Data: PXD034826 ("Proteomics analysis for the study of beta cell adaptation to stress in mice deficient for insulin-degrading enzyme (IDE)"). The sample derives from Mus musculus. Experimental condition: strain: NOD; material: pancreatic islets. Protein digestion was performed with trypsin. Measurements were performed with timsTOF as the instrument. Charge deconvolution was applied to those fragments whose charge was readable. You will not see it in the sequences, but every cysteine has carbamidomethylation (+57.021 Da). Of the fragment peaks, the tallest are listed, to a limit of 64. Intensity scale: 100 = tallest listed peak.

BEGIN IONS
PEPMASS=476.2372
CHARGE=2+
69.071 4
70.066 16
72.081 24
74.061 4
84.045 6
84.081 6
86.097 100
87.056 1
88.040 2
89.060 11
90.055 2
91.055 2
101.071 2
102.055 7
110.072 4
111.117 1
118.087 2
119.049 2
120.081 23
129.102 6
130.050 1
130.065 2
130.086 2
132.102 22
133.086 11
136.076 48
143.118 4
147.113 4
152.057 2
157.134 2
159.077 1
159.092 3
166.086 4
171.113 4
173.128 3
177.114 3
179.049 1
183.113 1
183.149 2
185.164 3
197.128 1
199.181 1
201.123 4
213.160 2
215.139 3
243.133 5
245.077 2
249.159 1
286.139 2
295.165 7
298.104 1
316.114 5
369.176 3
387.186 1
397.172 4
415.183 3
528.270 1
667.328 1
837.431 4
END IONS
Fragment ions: 132.102 y(1), 295.165 y(2), 245.077 b(2), 316.114 b(3), 415.183 b(4), 528.270 b(5), 298.104 b(3)-H2O, 397.172 b(4)-H2O, 102.055 a(1), 387.186 a(4), 143.118 int. AV-CO, 171.113 int. AV, 185.164 int. VL-CO, 213.160 int. VL, 215.139 int. LE-CO, 243.133 int. LE, 286.139 int. DAV, 72.081 Imm-V, 84.045 Imm-E-H2O, 86.097 Imm-L/I, 88.040 Imm-D, 136.076 Imm-Y
Top hit: EDAVLEYL
ID confidence: 0.75
Other possibilities: none of these, probability 0.25
Measured neutral mass: 950.460 Da